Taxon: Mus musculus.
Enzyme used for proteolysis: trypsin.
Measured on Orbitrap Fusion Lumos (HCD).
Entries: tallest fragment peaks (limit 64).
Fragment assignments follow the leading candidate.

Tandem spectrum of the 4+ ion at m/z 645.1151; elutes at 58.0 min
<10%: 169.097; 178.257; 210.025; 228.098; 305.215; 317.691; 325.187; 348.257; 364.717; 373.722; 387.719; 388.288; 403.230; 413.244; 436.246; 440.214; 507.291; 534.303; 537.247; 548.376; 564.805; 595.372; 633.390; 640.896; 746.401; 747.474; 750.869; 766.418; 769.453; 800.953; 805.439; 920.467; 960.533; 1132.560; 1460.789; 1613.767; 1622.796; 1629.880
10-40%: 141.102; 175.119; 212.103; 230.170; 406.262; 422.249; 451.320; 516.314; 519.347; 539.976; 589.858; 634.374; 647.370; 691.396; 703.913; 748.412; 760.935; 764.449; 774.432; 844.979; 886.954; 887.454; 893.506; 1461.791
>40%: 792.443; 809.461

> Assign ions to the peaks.
175.119: y1 +R
403.230: y3 +VE
516.314: y4 +L
746.401: y6 +TE
589.858: y7^2+ +K(tmtpro)
647.370: y8^2+ +D
703.913: y9^2+ +I
760.935: y10^2+ +N
809.461: y11^2+ +P
539.976: y11^3+
844.979: y12^2+ +A
893.506: y13^2+ +P
406.262: b1 +(tmtpro)-T
519.347: b2 +L
634.374: b3 +D
691.396: b4 +G
792.443: b5 +T
960.533: b7 +PA
800.953: y11-17^2+
774.432: b5-18
764.449: a5
141.102: internal PA-28
169.097: internal PA
212.103: internal PN
325.187: internal PNI
440.214: internal PNID
305.215: tag ion

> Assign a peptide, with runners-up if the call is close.
(tmtpro)-TLDGTPAPNIDK(tmtpro)TELVER
ID confidence: 0.99
Other candidates: none

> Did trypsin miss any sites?
1, after K12.